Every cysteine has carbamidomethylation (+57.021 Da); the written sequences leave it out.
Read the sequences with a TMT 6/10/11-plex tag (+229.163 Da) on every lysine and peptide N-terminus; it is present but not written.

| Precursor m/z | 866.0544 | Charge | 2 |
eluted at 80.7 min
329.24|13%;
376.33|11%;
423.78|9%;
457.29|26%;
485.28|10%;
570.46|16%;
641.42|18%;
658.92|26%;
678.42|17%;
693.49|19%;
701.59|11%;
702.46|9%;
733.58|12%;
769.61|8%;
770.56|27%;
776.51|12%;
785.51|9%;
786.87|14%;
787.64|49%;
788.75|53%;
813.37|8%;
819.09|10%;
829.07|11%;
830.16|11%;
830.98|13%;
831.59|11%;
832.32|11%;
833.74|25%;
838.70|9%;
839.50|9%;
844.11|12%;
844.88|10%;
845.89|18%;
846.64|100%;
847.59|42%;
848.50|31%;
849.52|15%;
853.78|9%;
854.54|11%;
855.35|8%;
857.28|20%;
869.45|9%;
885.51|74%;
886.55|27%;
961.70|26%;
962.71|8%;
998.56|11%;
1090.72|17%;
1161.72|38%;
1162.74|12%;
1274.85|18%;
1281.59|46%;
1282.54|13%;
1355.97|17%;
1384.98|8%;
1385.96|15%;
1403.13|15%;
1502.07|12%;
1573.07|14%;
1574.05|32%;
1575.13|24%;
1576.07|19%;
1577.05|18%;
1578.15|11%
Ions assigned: y1 +K = 376.33; y2 +K = 733.58; y3 +L = 846.64; y4 +D = 961.70; y5 +E = 1090.72; y6 +A = 1161.72; y7 +L = 1274.85; b1 +V = 329.24; b2 +Q = 457.29; b3 +L = 570.46; b4 +A = 641.42; b5 +E = 770.56; b6 +D = 885.51; b7 +L = 998.56; b8 +K = 1355.97; b8^2 = 678.42; prec-18^2 = 857.28; y3 iso1 = 847.59; b6 iso1 = 886.55; y4 iso1 = 962.71; y6 iso1 = 1162.74
Proposed peptide: VQLAEDLKK, probability 99%
Modifications: only the fixed ones
Elemental formula: C70[13C]12H142N15[15N]3O21
Theoretical neutral mass: 1730.0911 Da
Mass error: +1.8 ppm
Matched intensity: 44%
Taxon: Homo sapiens
Observed mass: 1730.094 Da
Order taken from the database: none

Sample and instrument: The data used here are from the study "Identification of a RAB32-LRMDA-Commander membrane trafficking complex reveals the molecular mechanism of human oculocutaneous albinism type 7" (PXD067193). Sample species: Homo sapiens. Conditions of this sample: material: GFP-trap pulldown from cultured cells; treatment: GFP-trap pull-down; method: TMT 10plex, high-pH fractionated, SPS-MS3, Proteome Discoverer result file. Cleaved with trypsin. The fragments were produced by CID. Fragment tolerance: 0.5 m/z.